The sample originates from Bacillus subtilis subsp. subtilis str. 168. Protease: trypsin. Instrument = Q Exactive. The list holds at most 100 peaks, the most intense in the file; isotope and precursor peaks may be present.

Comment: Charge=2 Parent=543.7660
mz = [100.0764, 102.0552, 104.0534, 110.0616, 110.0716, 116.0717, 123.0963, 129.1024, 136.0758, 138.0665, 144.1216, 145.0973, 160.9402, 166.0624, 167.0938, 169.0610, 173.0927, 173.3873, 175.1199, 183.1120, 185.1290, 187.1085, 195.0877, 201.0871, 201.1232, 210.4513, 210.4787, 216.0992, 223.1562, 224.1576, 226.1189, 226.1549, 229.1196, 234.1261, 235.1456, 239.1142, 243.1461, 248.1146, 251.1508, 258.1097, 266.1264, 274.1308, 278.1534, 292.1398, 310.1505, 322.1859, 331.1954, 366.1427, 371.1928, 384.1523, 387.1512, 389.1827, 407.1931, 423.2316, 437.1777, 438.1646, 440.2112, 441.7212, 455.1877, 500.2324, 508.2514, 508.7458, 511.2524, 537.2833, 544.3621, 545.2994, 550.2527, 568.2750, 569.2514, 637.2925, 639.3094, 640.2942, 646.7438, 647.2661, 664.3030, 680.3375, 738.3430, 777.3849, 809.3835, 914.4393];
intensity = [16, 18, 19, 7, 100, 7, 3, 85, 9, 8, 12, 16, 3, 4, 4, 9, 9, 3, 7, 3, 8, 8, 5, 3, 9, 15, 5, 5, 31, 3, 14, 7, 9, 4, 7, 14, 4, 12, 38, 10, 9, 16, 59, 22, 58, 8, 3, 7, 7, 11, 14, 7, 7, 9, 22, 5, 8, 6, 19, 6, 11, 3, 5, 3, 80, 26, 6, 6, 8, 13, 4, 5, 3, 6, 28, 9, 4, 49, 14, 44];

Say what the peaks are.
imm. H at 110.0716, y(1)-18 at 129.1024, y(2) at 278.1534, b(3) at 310.1505, y(6) at 777.3849, y(7) at 914.4393, internal HI at 251.1508, internal HI-28 at 223.1562, y(5) at 664.3030, b(3)-18 at 292.1398, imm. M at 104.0534, imm. E at 102.0552, a(2) at 145.0973, internal TH at 239.1142, internal NE(+14.02)E at 387.1512, b(7) at 809.3835, y(8)(2+) at 508.2514, internal NE(+14.02) at 258.1097, b(6) at 680.3375, b(4) at 423.2316, b(2) at 173.0927, y(3)-18 at 389.1827, internal INE(+14.02) at 371.1928, y(3) at 407.1931, y(5)-17 at 647.2661, y(4) at 550.2527, internal INE(+14.02)E at 500.2324, b(5) at 537.2833, internal HI-28 M+1 at 224.1576

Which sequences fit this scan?
1) ATHINE(+14.02)EMK | 90%

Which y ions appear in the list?
y2, y3, y4, y5, y6, y7 and y8.

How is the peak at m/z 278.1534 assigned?
The peak at m/z 278.1534 is the ion y(2), which here means the last 2 residues (MK), charge 1+.

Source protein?
Bifunctional malic/malolactic enzyme (ytsJ, O34962), residues 333 to 341.

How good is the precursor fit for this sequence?
theoretical_mz=543.7660; error=-0.1 ppm.